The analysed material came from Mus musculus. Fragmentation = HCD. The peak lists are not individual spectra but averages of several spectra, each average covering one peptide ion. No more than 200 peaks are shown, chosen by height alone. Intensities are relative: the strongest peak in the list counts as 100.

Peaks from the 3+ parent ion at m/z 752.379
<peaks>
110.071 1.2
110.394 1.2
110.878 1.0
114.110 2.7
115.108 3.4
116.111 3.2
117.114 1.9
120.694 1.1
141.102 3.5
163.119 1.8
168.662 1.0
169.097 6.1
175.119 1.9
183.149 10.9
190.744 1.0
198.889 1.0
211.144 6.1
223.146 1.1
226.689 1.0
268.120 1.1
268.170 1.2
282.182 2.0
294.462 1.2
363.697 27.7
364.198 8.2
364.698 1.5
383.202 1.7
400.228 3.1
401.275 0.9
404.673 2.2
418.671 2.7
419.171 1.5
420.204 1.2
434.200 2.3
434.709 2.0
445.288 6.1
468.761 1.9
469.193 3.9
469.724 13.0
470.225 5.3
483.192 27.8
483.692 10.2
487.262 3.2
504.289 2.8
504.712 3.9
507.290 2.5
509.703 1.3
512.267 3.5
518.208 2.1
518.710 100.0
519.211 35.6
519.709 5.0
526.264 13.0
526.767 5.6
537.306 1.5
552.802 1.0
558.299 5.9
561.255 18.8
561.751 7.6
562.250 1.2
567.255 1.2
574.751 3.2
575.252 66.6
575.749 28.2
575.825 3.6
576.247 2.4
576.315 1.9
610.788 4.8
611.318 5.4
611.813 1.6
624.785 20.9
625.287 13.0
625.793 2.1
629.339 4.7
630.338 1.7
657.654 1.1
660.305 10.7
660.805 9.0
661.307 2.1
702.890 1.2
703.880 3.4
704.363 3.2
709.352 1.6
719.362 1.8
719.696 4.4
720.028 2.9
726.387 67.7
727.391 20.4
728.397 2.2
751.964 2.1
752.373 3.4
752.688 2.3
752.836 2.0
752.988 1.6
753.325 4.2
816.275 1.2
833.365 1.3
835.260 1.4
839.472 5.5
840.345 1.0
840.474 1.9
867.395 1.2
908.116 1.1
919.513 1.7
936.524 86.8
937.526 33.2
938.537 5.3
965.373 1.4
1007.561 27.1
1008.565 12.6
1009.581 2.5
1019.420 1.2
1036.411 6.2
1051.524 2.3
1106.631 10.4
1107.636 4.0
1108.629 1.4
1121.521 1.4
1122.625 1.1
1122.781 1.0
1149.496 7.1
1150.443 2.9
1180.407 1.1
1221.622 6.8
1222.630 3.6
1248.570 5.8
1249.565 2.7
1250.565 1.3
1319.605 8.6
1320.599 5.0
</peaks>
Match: [+144.1021]-RHS[+79.9663]C[+57.0215]AEALVAPLPAASPQR
Probability: 99%
Modifications: an iTRAQ 4-plex tag on the N-terminus, phosphorylation on S3 and carbamidomethylation on C4 | Elemental formula: C90[13C]3H156N30[15N]O30PS | Matched intensity: 86% | Cleavages seen: 13 of 18 | Protein: Nuclear factor of activated T-cells, cytoplasmic 2 (Nfatc2, Q60591)
Explained peaks:
175.119 y(1)+
400.228 y(3)+
487.262 y(4)+
558.299 y(5)+
629.339 y(6)+
726.387 y(7)+
363.697 y(7)++
839.472 y(8)+
936.524 y(9)+
468.761 y(9)++
1007.561 y(10)+
504.289 y(10)++
1106.631 y(11)+
418.671 b(5)++
965.373 b(6)+
483.192 b(6)++
1036.411 b(7)+
518.710 b(7)++
1149.496 b(8)+
575.252 b(8)++
1248.570 b(9)+
624.785 b(9)++
1319.605 b(10)+
660.305 b(10)++
383.202 y(3)-NH3+
507.290 b(3)-H3PO4+
867.395 b(6)-H3PO4+
434.200 b(6)-H3PO4++
469.724 b(7)-H3PO4++
509.703 b(7)-H2O++
1051.524 b(8)-H3PO4+
526.264 b(8)-H3PO4++
1221.622 b(10)-H3PO4+
752.373 precursor+++
141.102 internal AP-CO
169.097 internal AP
183.149 internal PL-CO
211.144 internal PL
282.182 internal APL
537.306 internal PLPAAS
110.071 H immonium
114.110 tag reporter
115.108 tag reporter
116.111 tag reporter
117.114 tag reporter
364.198 y(7)++ M+1
364.698 y(7)++ M+2
419.171 b(5)++ M+1
434.709 b(6)-H3PO4++ M+1
470.225 b(7)-H3PO4++ M+1
483.692 b(6)++ M+1
519.211 b(7)++ M+1
519.709 b(7)++ M+2
526.767 b(8)-H3PO4++ M+1
575.749 b(8)++ M+1
576.247 b(8)++ M+2
625.287 b(9)++ M+1
625.793 b(9)++ M+2
630.338 y(6)+ M+1
660.805 b(10)++ M+1
661.307 b(10)++ M+2
727.391 y(7)+ M+1
728.397 y(7)+ M+2
840.474 y(8)+ M+1
937.526 y(9)+ M+1
938.537 y(9)+ M+2
1008.565 y(10)+ M+1
1009.581 y(10)+ M+2
1107.636 y(11)+ M+1
1108.629 y(11)+ M+2
1222.630 b(10)-H3PO4+ M+1
1249.565 b(9)+ M+1
1250.565 b(9)+ M+2
1320.599 b(10)+ M+1